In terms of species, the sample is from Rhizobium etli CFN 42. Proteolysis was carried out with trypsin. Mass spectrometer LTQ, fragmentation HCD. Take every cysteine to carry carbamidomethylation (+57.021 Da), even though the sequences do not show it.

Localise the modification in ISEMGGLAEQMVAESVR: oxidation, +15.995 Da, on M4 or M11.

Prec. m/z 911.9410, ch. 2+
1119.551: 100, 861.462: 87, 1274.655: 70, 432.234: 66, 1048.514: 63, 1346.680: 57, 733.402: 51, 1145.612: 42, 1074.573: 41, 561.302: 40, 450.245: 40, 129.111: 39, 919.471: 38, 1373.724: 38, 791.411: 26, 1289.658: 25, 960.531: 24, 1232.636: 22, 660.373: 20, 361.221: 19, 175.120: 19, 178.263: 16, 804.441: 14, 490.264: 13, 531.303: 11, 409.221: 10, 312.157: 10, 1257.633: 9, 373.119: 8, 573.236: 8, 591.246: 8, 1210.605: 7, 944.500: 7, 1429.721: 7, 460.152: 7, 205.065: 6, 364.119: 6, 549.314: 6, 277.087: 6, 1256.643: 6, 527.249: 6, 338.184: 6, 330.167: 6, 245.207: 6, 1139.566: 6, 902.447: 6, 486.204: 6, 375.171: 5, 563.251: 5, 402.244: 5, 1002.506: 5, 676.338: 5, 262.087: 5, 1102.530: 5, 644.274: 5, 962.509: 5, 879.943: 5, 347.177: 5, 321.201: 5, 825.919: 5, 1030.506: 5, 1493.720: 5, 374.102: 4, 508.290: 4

Position of the modification: M4. Written out: ISEM(ox)GGLAEQMVAESVR. y9 at 1048.514, y10 at 1119.551 and y13 at 1346.680: consistent with M4, not with M11.

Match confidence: high
Fragment matches: y1 at 175.12, int(M(ox)G) at 205.07, int(M(ox)GG) at 262.09, int(EM(ox)) at 277.09, b3-18 at 312.16, b3 at 330.17, y3 at 361.22, int(SEM(ox)) at 364.12, int(M(ox)GGL) at 375.17, y4 at 490.26, b6-64 at 527.25, y5 at 561.30, a6 at 563.25, b6-18 at 573.24, b6 at 591.25, y6 at 660.37, y7 at 791.41, prec-64(2+) at 879.94, y8-17 at 902.45, y8 at 919.47, y9-18 at 1030.51, y9 at 1048.51, y10-17 at 1102.53, y10 at 1119.55, y11 at 1232.64, y12 at 1289.66, y13 at 1346.68, y14-64 at 1429.72, y14 at 1493.72